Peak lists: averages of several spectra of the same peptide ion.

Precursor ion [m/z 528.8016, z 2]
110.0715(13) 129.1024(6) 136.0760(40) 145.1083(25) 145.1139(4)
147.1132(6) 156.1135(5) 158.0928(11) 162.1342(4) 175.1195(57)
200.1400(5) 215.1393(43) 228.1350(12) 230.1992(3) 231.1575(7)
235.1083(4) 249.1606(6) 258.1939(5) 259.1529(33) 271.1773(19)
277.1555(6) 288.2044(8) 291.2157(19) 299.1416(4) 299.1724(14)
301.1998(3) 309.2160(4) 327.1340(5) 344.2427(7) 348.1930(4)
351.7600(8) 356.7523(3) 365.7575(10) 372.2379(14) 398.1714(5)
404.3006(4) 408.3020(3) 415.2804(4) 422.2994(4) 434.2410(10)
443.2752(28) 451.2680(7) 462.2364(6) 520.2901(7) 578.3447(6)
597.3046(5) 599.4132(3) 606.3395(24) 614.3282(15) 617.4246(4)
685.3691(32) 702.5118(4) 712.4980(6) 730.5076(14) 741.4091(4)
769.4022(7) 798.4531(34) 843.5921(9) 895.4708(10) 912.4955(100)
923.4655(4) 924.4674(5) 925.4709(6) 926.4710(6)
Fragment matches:
ion	m/z
immonium Y	136.0760
tag ion	145.1083
y1-NH3	158.0928
y1	175.1195
a1	231.1575
internal-AY	235.1083
internal-YL-CO	249.1606
b1	259.1529
y2-NH3	271.1773
internal-YL	277.1555
y2	288.2044
internal-YY-CO	299.1416
internal-YY	327.1340
a2	344.2427
internal-LAY	348.1930
b2	372.2379
internal-AYY	398.1714
a3	415.2804
y3-NH3	434.2410
b3	443.2752
y3	451.2680
prec-NH3²⁺	520.2901
a4	578.3447
y4-NH3	597.3046
b4	606.3395
y4	614.3282
y5	685.3691
a5	741.4091
b5	769.4022
y6	798.4531
Peptide call: [iTRAQ4plex]-NLAYYLR (0.99)
Modified residues: an iTRAQ 4-plex tag on the N-terminus
Formula: C47[13C]3H77N12[15N]O12
Monoisotopic mass: 1055.5886 Da
Cleavages seen: 6 of 6
Order not shown by the fragments: none

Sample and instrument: The sample originates from Plasmodium falciparum. How were the ions fragmented? By HCD.